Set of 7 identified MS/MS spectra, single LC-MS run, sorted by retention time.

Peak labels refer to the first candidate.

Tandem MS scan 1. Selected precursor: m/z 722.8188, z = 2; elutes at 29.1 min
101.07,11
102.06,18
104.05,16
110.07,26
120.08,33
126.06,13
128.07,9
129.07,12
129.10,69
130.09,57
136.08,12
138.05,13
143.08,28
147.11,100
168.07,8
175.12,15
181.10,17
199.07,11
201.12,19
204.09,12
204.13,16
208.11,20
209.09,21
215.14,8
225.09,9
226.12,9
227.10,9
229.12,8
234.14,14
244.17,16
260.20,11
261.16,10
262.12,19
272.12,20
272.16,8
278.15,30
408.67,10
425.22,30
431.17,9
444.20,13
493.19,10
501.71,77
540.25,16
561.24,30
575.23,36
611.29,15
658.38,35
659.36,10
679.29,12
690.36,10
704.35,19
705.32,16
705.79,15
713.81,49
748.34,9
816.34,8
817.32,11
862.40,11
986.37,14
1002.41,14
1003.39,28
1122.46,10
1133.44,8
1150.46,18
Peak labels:
147.11	y1
278.15	y2
425.22	y3
540.25	y4
611.29	y5
748.34	y6
862.40	y7
226.12	b2
129.10	y1-H2O
130.09	y1-NH3
208.11	b2-H2O
209.09	b2-NH3
679.29	b6-H2O
816.34	b7-H2O
817.32	b7-NH3
408.67	b7-H2O(2+)
444.20	b8-H2O(2+)
1002.41	b9-H2O
1003.39	b9-NH3
501.71	b9-H2O(2+)
1150.46	b10-NH3
575.23	b10-H2O(2+)
101.07	a1
713.81	precursor-H2O(2+)
227.10	int(PE)
102.06	E immonium
104.05	M immonium
110.07	H immonium
120.08	F immonium
Proposed peptide: QPENNNHADFMK [0.99]
Calculated monoisotopic mass: 1443.6201 Da; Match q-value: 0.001

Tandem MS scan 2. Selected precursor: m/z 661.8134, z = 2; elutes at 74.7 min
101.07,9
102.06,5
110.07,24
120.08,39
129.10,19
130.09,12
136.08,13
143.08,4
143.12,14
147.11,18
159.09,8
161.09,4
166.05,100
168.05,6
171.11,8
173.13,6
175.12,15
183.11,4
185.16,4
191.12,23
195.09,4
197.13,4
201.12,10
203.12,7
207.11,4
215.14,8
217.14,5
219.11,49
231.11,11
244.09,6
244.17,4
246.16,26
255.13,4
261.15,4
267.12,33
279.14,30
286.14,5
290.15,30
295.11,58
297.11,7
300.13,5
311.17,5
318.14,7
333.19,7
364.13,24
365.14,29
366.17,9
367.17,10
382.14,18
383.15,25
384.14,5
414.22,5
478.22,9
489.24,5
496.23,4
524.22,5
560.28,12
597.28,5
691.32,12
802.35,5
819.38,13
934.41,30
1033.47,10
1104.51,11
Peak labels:
175.12	y1
246.16	y2
489.24	y4
560.28	y5
691.32	y6
819.38	y7
934.41	y8
1033.47	y9
1104.51	y10
219.11	b2
290.15	b3
802.35	y7-NH3
191.12	a2
286.14	int(AVD)
101.07	Q immonium
120.08	F immonium
Proposed peptide: FAAVDQMAQDAR [0.99]
Calculated monoisotopic mass: 1321.6085 Da; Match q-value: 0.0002

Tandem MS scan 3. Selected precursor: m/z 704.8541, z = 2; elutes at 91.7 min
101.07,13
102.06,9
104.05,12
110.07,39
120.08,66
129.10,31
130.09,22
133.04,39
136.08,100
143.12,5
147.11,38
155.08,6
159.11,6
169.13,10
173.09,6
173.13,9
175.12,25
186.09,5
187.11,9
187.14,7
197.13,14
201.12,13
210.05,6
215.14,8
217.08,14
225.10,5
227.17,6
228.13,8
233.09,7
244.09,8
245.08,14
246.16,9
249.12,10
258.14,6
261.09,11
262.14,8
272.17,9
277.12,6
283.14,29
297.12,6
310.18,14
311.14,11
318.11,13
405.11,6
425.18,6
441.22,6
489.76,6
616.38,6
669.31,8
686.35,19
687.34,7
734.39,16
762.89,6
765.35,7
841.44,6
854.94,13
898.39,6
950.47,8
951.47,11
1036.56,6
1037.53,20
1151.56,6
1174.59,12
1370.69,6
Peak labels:
147.11	y1
310.18	y2
441.22	y3
841.44	y7
489.76	y8(2+)
261.09	b2
318.11	b3
129.10	y1-H2O
130.09	y1-NH3
950.47	b9-H2O
233.09	a2
102.06	E immonium
104.05	M immonium
110.07	H immonium
136.08	Y immonium
Proposed peptide: MEGIHTLSVMYK [0.99]
Calculated monoisotopic mass: 1407.6890 Da; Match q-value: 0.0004

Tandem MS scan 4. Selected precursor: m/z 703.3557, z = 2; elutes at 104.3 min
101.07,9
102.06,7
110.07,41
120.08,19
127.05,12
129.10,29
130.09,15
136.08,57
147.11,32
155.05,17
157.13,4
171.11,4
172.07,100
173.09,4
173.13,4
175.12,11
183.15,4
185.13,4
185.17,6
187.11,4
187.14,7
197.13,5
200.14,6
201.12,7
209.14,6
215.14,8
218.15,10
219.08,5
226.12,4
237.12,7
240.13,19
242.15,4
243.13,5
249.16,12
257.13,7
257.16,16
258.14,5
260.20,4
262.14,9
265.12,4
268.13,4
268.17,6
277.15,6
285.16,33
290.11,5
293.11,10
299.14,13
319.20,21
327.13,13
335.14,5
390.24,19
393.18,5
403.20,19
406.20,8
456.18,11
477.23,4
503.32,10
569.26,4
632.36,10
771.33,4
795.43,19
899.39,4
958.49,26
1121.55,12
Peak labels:
147.11	y1
218.15	y2
319.20	y3
390.24	y4
503.32	y5
632.36	y6
795.43	y7
958.49	y8
1121.55	y9
172.07	b2
285.16	b3
129.10	y1-H2O
130.09	y1-NH3
200.14	y2-H2O
201.12	y2-NH3
155.05	b2-NH3
268.13	b3-NH3
257.16	a3
157.13	int(LA-CO)
173.09	int(AT)
185.13	int(LA)
215.14	int(EL-CO)
243.13	int(EL)
249.16	int(LY-CO)
265.12	int(YE-CO)
277.15	int(LY)
293.11	int(YE)
299.14	int(YY-CO)
327.13	int(YY)
406.20	int(YEL)
456.18	int(YYE)
477.23	int(YELA)
569.26	int(YYEL)
102.06	E immonium
136.08	Y immonium
Proposed peptide: GNLYYYELATAK [0.99]
Calculated monoisotopic mass: 1404.6925 Da; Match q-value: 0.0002

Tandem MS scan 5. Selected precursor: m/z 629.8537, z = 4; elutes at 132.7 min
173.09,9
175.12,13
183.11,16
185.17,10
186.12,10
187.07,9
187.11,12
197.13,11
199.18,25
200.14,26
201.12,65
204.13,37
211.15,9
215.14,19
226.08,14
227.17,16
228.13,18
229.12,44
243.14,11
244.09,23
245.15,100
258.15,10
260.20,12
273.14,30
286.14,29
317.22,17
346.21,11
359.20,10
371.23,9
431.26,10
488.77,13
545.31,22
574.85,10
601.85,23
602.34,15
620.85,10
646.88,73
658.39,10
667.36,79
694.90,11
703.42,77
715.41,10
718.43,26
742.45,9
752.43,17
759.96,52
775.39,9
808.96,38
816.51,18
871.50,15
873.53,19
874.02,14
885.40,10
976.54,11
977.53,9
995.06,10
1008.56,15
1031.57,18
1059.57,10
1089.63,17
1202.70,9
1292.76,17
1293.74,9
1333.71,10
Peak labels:
204.13	y2
317.22	y3
431.26	y4
742.45	y7
574.85	y10(2+)
1292.76	y12
646.88	y12(2+)
703.42	y13(2+)
759.96	y14(2+)
816.51	y15(2+)
873.53	y16(2+)
995.06	y18(2+)
229.12	b2
286.14	b3
885.40	b8
186.12	y2-H2O
187.11	y2-NH3
694.90	y13-NH3(2+)
201.12	a2
258.15	a3
187.07	int(EG)
197.13	int(TI-H2O)
199.18	int(LL-CO)
200.14	int(NL-CO)
215.14	int(TI)
226.08	int(EN-H2O)
227.17	int(LL)
228.13	int(NL)
243.14	int(LE)
244.09	int(EN)
371.23	int(LIGS)
Proposed peptide: VEGLENENLLIGSHLRPTINIGK [0.99]
Calculated monoisotopic mass: 2515.3758 Da; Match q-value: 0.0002

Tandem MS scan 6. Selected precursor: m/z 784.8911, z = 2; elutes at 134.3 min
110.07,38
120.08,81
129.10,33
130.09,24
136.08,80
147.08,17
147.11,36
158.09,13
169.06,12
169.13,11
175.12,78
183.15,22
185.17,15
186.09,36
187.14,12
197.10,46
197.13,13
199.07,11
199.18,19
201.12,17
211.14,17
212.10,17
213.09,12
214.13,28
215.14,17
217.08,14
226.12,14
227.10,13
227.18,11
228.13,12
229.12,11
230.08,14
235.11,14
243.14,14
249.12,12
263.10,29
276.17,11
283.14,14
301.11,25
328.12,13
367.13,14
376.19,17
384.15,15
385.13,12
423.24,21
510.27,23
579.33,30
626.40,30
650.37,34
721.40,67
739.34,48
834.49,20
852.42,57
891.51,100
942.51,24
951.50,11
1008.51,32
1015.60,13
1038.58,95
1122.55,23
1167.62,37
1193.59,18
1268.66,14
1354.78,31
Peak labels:
175.12	y1
276.17	y2
423.24	y3
579.33	y5
650.37	y6
721.40	y7
834.49	y8
891.51	y9
1038.58	y10
1167.62	y11
1268.66	y12
186.09	b2
301.11	b3
169.06	b2-NH3
384.15	b4-H2O
385.13	b4-NH3
158.09	a2
228.13	int(AGV)
230.08	int(ND)
249.12	int(FT)
120.08	F immonium
Proposed peptide: ANDTEFGLAAGVFTR [0.99]
Calculated monoisotopic mass: 1567.7631 Da; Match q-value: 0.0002

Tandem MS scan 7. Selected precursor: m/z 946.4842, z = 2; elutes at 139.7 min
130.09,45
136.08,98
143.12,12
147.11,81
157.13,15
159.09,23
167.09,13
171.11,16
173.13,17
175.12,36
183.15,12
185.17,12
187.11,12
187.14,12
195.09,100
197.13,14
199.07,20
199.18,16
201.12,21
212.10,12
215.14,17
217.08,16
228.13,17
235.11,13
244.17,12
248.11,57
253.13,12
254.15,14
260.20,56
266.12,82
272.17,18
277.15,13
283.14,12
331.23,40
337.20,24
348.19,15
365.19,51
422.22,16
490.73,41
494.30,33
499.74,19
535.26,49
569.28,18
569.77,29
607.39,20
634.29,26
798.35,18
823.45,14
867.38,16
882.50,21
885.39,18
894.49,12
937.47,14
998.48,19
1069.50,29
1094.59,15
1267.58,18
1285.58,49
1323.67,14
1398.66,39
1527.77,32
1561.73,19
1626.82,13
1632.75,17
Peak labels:
147.11	y1
260.20	y2
331.23	y3
494.30	y4
607.39	y5
823.45	y7
894.49	y8
1094.59	y10
1323.67	y12
1527.77	y14
1626.82	y15
195.09	b2
266.12	b3
365.19	b4
422.22	b5
569.28	b6
798.35	b8
885.39	b9
998.48	b10
499.74	b10(2+)
1069.50	b11
535.26	b11(2+)
1285.58	b13
1398.66	b14
1561.73	b15
1632.75	b16
130.09	y1-NH3
248.11	b3-H2O
867.38	b9-H2O
490.73	b10-H2O(2+)
569.77	b12-H2O(2+)
1267.58	b13-H2O
634.29	b13-H2O(2+)
167.09	a2
337.20	a4
937.47	precursor-H2O(2+)
143.12	int(AV-CO)
171.11	int(AV)
173.13	int(SL-CO)
199.07	int(SE-H2O)
201.12	int(SL)
217.08	int(SE)
228.13	int(GAV)
235.11	int(YA)
277.15	int(LY)
348.19	int(LYA)
136.08	Y immonium
Proposed peptide: HGAVGFNDSLASELYALK [0.99]
Calculated monoisotopic mass: 1890.9476 Da; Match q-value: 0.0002

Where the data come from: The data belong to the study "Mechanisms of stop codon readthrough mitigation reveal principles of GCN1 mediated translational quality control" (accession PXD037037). Species in the dataset: Caenorhabditis elegans and Homo sapiens. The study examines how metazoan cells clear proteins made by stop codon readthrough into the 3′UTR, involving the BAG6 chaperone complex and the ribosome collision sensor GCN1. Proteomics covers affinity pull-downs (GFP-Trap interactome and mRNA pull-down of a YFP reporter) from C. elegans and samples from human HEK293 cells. Worm lysates were used for GFP-Trap or UV-crosslinked biotinylated-probe mRNA pull-down. Bound proteins were digested on-bead with the iST kit (trypsin) and measured label-free on a Q Exactive HF. The proteins underwent trypsin digestion. Instrument = Q Exactive HF; fragmentation = HCD.